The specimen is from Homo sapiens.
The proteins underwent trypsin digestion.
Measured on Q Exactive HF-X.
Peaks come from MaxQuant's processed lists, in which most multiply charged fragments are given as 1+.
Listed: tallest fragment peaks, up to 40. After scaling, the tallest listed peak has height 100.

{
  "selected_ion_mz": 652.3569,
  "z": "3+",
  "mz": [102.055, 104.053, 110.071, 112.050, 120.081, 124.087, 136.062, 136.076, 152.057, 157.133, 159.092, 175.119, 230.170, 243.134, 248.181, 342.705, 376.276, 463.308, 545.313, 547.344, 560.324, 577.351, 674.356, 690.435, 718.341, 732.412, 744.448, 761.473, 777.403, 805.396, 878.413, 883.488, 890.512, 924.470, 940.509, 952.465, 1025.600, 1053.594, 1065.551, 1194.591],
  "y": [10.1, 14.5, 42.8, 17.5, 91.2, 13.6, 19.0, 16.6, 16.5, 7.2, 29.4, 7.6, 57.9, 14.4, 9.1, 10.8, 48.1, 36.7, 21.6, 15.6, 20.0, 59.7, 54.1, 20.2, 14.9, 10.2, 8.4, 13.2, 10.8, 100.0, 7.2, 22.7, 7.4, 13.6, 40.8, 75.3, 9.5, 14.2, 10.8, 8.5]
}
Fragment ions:
102.06  immonium E
104.05  immonium M
120.08  immonium F
230.17  tag ion
243.13  int. LE
376.28  y1
463.31  y2
545.31  b3
560.32  y3-NH3
577.35  y3
674.36  b4
690.44  y4
744.45  y5-NH3
761.47  y5
777.40  a5
805.40  b5
890.51  y6
924.47  a6
952.47  b6
1065.55  b7
1194.59  b8
Peptide matches: {"[+229.1629]-VTDEMFLEALNSK[+229.1629]": 0.99}
Modifications: a TMT 6/10/11-plex tag on the N-terminus and a TMT 6/10/11-plex tag on K13; Theoretical neutral mass: 1954.0487 Da; Precursor error: +0.1 ppm; Cleavages seen: 10 of 12; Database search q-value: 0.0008; Protein's organism: Homo sapiens; Order not fixed by the main ion series: V1-D3